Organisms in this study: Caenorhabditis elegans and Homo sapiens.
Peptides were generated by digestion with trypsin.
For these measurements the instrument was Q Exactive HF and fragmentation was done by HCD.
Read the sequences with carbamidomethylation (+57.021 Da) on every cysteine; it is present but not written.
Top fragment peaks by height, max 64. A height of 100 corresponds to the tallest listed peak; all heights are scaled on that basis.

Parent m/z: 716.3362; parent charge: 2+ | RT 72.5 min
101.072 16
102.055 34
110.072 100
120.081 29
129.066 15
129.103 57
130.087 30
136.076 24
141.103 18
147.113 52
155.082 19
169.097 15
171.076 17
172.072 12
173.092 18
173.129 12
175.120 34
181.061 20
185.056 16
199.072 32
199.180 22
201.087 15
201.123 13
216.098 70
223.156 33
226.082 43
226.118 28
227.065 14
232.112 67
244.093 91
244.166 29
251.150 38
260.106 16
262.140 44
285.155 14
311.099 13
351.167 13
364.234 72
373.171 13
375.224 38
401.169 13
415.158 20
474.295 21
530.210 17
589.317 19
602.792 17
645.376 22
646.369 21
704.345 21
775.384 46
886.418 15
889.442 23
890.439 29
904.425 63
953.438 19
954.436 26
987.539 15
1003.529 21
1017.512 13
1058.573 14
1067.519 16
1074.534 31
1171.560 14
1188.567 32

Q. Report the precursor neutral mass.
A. 1430.658 Da; that is (m/z − 1.00728) times 2.

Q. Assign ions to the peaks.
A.
ion	m/z
imm(E)	102.055
y1-H2O	129.103
y1-NH3	130.087
y1	147.113
a2	216.098
b2-H2O	226.082
b2-NH3	227.065
b2	244.093
y2	262.140
internal NGL	285.155
y3	375.224
internal ADDV	401.169
b4	415.158
y4	474.295
y5	589.317
y6	704.345
y7	775.384
y8-H2O	886.418
y8	904.425
y9	1017.512
y10	1074.534
y11-NH3	1171.560
y11	1188.567

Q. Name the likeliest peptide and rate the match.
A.
1) NENGLEADDVIDK (near certain, 99%)

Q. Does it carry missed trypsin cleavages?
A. No site was missed.

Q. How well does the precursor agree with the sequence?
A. We calculate m/z 716.3335, so the error is +3.7 ppm.

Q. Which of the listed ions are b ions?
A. b2 and b4.

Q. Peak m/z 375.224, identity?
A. The m/z 375.224 peak is y3, meaning the last 3 residues (IDK), charge 1+.